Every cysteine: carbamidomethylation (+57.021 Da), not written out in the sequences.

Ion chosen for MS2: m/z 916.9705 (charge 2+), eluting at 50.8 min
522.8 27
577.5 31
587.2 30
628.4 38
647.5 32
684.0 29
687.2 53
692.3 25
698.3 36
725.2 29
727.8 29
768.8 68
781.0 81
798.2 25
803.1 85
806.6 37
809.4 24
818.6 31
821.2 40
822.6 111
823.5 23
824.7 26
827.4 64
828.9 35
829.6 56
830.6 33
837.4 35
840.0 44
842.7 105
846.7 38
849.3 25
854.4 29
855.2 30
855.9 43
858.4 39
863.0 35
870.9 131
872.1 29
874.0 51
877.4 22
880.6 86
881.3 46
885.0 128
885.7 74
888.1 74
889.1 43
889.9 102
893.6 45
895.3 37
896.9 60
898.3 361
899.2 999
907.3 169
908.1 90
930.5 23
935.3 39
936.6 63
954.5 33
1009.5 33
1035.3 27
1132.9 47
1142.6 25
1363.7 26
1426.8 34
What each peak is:
* 577.5 = y5
* 692.3 = y6
* 698.3 = b6
* 806.6 = y7
* 809.4 = b7-H2O
* 827.4 = b7
* 1009.5 = b9-H2O
* 1363.7 = y12
* 1426.8 = b13
First choice: NLEIVEETVNDGLM(+15.99)LK, probability 90%
Modified residues: oxidation on M14 | Theoretical neutral mass: 1831.9237 Da | Mass error: +1.5 ppm | Share of listed intensity explained: 7% | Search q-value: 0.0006 | Neutral mass: 1831.926 Da | Order not fixed by the main ion series: N1-I4, V5-E6, T8-V9, G12-L13, M14-K16

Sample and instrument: The sample was obtained from Staphylococcus aureus. Conditions of this sample: genotype: wild type; treatment: albumin bait; extract: albumin pull-down. Digestion was done with trypsin. Spectra were acquired by CID fragmentation; the instrument was LTQ Orbitrap Elite. Fragment masses are of low resolution, good to about 0.5 m/z.